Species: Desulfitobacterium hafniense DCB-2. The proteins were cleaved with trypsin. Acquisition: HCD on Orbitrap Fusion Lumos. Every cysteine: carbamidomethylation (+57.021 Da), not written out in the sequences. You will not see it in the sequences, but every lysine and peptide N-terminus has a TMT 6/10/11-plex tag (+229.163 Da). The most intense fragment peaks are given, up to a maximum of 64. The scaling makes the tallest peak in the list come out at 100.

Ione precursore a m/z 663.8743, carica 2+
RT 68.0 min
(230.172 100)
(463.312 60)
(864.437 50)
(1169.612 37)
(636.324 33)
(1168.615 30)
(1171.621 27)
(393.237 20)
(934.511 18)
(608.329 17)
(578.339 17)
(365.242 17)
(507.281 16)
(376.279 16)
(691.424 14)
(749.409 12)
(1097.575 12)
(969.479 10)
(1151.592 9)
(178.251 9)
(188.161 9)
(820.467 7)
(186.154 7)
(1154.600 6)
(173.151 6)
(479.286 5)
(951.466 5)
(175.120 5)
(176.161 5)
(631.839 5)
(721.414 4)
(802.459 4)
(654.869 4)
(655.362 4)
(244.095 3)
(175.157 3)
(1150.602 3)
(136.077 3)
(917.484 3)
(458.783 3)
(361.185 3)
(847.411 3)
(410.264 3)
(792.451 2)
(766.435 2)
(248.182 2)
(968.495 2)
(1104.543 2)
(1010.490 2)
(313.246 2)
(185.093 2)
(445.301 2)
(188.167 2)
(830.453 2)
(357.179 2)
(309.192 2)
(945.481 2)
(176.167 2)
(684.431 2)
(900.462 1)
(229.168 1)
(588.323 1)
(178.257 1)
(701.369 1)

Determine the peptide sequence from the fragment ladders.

From precursor m/z 663.8743 and charge 2+, the neutral mass comes to 1325.734 Da.

Starting from water plus a proton (19.018), the y series reads from the C-terminus:
y1 376.279: +357.261 = K(+229.16)
y2 463.312: +87.033 = S
y3 578.339: +115.027 = D
y4 691.424: +113.085 = L/I
y5 820.467: +129.043 = E
y6 934.511: +114.044 = N
Beyond the last y ion, up to the whole peptide (MH+): 392.23 = Y with the terminal +229.16

b-ion series, N-terminus onward, starting at 1.007 (a proton):
b1 393.237: +392.230 = Y with the terminal +229.16
b2 507.281: +114.044 = N
b3 636.324: +129.043 = E
b4 749.409: +113.085 = L/I
b5 864.437: +115.028 = D
b6 951.466: +87.029 = S
What is left from the last b ion to MH+ less water: 357.26 = K(+229.16)

The peptide that matches is YNELDSK, with a calculated mass of 1325.723 Da. These steps cannot tell L from I.

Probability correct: 0.99
Ions assigned: imm. Y 136.077, cleaved tag 230.172, int. NE 244.095, int. NEL 357.179, a1 365.242, y1 376.279, b1 393.237, y2-H2O 445.301, y2 463.312, a2 479.286, b2 507.281, y3 578.339, a3 608.329, b3 636.324, parent-H2O²⁺ 654.869, parent-NH3²⁺ 655.362, y4 691.424, a4 721.414, b4 749.409, y5-H2O 802.459, y5 820.467, b5-NH3 847.411, b5 864.437, y6-NH3 917.484, y6 934.511, b6 951.466